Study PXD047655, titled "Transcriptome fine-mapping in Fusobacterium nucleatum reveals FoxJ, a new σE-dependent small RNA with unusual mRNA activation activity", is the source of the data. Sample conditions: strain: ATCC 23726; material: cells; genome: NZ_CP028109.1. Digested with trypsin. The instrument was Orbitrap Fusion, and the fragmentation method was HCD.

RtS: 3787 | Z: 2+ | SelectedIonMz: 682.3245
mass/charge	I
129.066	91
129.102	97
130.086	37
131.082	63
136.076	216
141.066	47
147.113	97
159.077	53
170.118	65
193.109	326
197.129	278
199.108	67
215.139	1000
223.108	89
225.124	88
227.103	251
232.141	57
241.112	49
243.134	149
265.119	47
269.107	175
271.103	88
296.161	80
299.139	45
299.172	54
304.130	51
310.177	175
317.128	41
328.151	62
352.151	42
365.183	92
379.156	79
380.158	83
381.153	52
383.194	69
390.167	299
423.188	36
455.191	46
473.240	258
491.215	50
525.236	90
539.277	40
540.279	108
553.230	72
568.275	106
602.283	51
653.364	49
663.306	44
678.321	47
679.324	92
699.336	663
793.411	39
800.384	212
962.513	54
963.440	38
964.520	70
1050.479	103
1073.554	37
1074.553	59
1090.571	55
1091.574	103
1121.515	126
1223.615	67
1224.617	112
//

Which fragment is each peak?
129.10: y1-H2O; 130.09: y1-NH3; 131.08: AS-CO internal; 136.08: Y immonium; 141.07: AS-H2O internal; 147.11: y1; 159.08: AS internal; 199.11: TP internal; 215.14: a2; 225.12: b2-H2O; 227.10: PE internal; 243.13: b2; 265.12: YT internal; 296.16: b3-H2O; 310.18: y2; 328.15: TPE internal; 352.15: SYT internal; 383.19: b4-H2O; 390.17: PEY internal; 423.19: ASYT internal; 473.24: y3; 491.22: YTPE internal; 553.23: PEYY internal; 602.28: y4; 699.34: y5; 800.38: y6; 963.44: y7; 1050.48: y8; 1121.52: y9

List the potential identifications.
EIASYTPEYYK, 0.99

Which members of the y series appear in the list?
y1, y2, y3, y4, y5, y6, y7, y8 and y9.

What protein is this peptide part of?
Leucine--tRNA ligase (leuS, Q8RIQ3), residues 124 to 134.

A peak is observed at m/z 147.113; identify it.
m/z 147.113: y1, the last residue (K), charge 1+.

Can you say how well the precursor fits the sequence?
The expected m/z is 682.3245, making the error +0.1 ppm.